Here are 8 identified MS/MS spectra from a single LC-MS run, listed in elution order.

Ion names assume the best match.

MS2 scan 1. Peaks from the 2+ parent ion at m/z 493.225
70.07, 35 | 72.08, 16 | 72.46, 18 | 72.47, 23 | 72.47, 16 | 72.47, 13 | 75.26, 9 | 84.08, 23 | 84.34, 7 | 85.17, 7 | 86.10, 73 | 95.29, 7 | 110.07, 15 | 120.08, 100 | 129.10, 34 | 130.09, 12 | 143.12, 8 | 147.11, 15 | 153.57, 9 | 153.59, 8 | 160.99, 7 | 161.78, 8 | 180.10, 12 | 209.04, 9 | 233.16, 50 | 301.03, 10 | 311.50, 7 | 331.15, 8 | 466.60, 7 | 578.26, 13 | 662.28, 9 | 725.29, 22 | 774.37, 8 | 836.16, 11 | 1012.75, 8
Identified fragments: 72.08 is Imm-V; 84.08 is Imm-K-NH3; 86.10 is Imm-L/I; 120.08 is Imm-F; 129.10 is y1-H2O; 130.09 is y1-NH3; 147.11 is y1; 233.16 is a2; 578.26 is y5; 725.29 is y6
Peptide call: FLM(ox)DGC(cam)VK
Conf.: very likely, 90%
Alternative assignments: none
Molecular formula: C42H68N10O13S2 | Monoisotopic mass: 984.4409 Da | Share of listed intensity explained: 56% | Neutral mass: 984.435 Da

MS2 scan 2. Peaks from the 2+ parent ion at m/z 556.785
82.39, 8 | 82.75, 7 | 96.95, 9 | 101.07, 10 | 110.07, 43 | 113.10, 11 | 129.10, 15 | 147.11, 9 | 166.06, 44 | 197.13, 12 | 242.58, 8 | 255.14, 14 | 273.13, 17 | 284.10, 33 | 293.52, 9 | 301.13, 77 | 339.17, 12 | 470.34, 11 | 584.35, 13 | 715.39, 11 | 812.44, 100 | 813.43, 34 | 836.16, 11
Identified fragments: 110.07 is Imm-H; 255.14 is y2-NH3; 273.13 is a2; 301.13 is b2; 584.35 is y6; 715.39 is y7; 812.44 is y8
Peptide call: YHPMGALAPR
Conf.: very likely, 90%
Alternative assignments: none
Molecular formula: C50H77N15O12S | Monoisotopic mass: 1111.5597 Da | Share of listed intensity explained: 53% | Neutral mass: 1111.555 Da

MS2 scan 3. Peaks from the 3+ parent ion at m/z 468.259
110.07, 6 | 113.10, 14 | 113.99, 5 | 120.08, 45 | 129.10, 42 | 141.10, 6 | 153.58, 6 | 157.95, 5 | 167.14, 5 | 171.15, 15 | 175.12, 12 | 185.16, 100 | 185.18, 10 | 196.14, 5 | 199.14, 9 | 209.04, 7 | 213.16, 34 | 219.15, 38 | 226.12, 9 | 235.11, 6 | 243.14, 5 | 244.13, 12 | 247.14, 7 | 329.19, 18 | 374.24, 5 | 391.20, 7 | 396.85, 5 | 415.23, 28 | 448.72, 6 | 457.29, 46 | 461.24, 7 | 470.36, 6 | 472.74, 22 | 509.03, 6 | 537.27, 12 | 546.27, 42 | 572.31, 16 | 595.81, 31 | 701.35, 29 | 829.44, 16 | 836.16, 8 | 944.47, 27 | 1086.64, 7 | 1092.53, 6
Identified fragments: 120.08 is Imm-F; 171.15 is internal VV-CO; 175.12 is y1; 185.16 is a2; 199.14 is internal VV; 213.16 is b2; 219.15 is internal VF-CO; 244.13 is internal DK; 247.14 is internal VF; 329.19 is y3; 391.20 is internal FDK; 415.23 is y7++; 457.29 is y4; 472.74 is y8++; 537.27 is y9-H2O++; 546.27 is y9++; 572.31 is y5; 595.81 is y10++; 701.35 is y6; 829.44 is y7; 944.47 is y8
Peptide call: LVVFDKEDKGPR
Conf.: near certain, 99%
Alternative assignments: none
Molecular formula: C63H103N17O19 | Monoisotopic mass: 1401.7616 Da | Share of listed intensity explained: 75% | Neutral mass: 1401.755 Da

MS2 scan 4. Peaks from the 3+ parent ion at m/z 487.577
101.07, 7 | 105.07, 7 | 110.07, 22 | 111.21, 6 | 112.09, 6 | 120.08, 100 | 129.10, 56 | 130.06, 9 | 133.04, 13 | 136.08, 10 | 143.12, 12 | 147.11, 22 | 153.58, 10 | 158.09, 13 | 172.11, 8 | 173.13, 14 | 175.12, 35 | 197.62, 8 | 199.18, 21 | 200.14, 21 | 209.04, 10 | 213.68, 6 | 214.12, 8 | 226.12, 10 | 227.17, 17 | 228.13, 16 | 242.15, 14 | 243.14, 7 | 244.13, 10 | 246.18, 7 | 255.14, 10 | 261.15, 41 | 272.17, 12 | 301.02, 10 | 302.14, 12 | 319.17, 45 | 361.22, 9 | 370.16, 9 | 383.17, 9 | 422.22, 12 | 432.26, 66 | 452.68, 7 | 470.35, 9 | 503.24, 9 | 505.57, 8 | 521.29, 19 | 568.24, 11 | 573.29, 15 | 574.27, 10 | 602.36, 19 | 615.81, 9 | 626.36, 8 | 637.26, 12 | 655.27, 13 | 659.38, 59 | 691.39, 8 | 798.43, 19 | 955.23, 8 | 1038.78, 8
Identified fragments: 101.07 is Imm-Q; 110.07 is Imm-H; 112.09 is Imm-R-NH3; 120.08 is Imm-F; 158.09 is y1-NH3; 175.12 is y1; 199.18 is internal LI-CO; 227.17 is internal LI; 228.13 is internal GGL; 302.14 is y3-NH3; 319.17 is y3; 383.17 is b4; 432.26 is y4; 568.24 is b6; 602.36 is y6; 637.26 is b7-H2O; 655.27 is b7; 659.38 is y7
Peptide call: STHGGQSFGGLISGR
Conf.: near certain, 99%
Alternative assignments: none
Molecular formula: C61H97N21O21 | Monoisotopic mass: 1459.7168 Da | Share of listed intensity explained: 49% | Neutral mass: 1459.709 Da

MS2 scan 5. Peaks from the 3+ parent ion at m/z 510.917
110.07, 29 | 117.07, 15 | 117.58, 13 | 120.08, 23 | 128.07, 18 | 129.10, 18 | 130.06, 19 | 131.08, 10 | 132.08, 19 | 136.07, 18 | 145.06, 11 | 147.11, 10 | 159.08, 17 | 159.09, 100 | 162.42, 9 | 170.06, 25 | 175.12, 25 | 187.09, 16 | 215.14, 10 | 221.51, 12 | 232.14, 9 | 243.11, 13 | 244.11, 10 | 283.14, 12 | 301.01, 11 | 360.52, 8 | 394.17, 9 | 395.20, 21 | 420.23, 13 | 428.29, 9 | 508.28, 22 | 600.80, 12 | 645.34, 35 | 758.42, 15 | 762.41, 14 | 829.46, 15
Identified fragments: 110.07 is Imm-H; 117.07 is a2; 136.07 is Imm-Y; 145.06 is b2; 159.09 is Imm-W; 175.12 is y1; 232.14 is y2; 243.11 is internal NQ; 244.11 is internal GW; 395.20 is y3; 508.28 is y4; 600.80 is y10++; 645.34 is y5; 758.42 is y6; 829.46 is y7
Peptide call: SGWENQAIHLYGR
Conf.: near certain, 99%
Alternative assignments: none
Molecular formula: C68H99N21O20 | Monoisotopic mass: 1529.7375 Da | Share of listed intensity explained: 54% | Neutral mass: 1529.729 Da

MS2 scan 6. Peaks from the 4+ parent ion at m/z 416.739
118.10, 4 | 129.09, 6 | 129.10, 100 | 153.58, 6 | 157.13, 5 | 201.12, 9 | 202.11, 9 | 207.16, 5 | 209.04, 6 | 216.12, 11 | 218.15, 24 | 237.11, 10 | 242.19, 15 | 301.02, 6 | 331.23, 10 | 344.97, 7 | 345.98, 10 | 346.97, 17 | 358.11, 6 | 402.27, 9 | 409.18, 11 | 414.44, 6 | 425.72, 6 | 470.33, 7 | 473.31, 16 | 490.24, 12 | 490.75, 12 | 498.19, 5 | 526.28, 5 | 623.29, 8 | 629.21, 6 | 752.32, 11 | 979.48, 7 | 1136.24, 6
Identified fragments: 201.12 is y2-NH3; 218.15 is y2; 331.23 is y3; 402.27 is y4; 409.18 is internal VDGH; 425.72 is b8++; 473.31 is y5; 490.24 is b9++; 490.75 is b9++ 13C; 979.48 is b9
Peptide call: VKVDGHVDEVLAALKA
Conf.: very likely, 90%
Alternative assignments: none
Molecular formula: C74H126N20O23 | Monoisotopic mass: 1662.9305 Da | Share of listed intensity explained: 30% | Neutral mass: 1662.927 Da

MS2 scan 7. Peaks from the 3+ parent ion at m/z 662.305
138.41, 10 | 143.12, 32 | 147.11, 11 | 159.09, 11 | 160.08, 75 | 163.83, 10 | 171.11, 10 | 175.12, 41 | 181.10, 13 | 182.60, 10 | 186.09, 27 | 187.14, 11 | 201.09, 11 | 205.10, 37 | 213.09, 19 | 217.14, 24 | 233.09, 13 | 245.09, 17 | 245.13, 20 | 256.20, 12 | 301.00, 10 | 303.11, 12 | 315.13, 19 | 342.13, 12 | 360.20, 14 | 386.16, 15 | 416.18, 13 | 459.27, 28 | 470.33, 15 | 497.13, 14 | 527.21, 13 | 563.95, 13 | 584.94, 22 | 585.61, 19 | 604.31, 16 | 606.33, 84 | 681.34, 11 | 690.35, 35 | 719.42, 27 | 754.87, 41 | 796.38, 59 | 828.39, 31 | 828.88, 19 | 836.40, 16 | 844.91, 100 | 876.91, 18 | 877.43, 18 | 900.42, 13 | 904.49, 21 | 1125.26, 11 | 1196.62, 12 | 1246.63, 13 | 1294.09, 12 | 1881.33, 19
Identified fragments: 175.12 is y1; 205.10 is a2; 233.09 is b2; 584.94 is y14+++; 604.31 is y5; 681.34 is y11-H2O++; 690.35 is y11++; 754.87 is y12++; 796.38 is y13-CH4SO++; 828.39 is y13++; 844.91 is y14-CH4SO++; 876.91 is y14++
Peptide call: MTPM(ox)ETFRELENVSER
Conf.: very likely, 90%
Alternative assignments: none
Molecular formula: C82H133N23O30S2 | Monoisotopic mass: 1983.9030 Da | Share of listed intensity explained: 35% | Neutral mass: 1983.893 Da

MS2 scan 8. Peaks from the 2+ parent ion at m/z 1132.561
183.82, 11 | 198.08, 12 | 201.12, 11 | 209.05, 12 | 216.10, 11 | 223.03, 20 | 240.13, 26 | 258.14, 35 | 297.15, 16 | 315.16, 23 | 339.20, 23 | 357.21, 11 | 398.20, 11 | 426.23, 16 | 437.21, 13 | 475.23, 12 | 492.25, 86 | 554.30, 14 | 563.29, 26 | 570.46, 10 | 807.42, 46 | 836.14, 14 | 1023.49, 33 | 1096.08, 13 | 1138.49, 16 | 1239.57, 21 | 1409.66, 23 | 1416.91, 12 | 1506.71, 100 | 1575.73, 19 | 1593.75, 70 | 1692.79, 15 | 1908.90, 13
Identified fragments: 198.08 is internal NT-H2O; 201.12 is internal VT; 216.10 is internal NT; 240.13 is b3-H2O; 258.14 is b3; 297.15 is internal TVN-H2O; 315.16 is internal TVN; 339.20 is b4-H2O; 357.21 is b4; 475.23 is y4-NH3; 492.25 is y4; 563.29 is y5; 807.42 is y7; 1023.49 is y9; 1239.57 is y11; 1409.66 is y13; 1506.71 is y14; 1575.73 is y15-H2O; 1593.75 is y15
Peptide call: GVTVNTVSPGLTDTDMLAPGYR
Conf.: very likely, 90%
Alternative assignments: none
Molecular formula: C97H158N26O34S | Monoisotopic mass: 2263.1154 Da | Share of listed intensity explained: 76% | Neutral mass: 2263.107 Da

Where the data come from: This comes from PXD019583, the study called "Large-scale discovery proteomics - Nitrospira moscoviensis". Source species: Nitrospira moscoviensis. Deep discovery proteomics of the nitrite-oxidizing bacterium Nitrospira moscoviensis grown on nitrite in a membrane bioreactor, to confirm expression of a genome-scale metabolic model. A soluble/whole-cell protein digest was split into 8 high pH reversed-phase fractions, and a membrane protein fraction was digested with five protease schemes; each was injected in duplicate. Recorded for this sample: run type: fraction series; strain: M-1; genome: NZ_CP011801.1; material: cells; medium: NOB mineral salts medium with nitrite; setting: membrane bioreactor, steady state; extract: soluble protein fraction, high pH reversed-phase fractionated; fraction: high pH fraction 5. The digesting enzyme was trypsin. Instrument for these spectra: Q Exactive.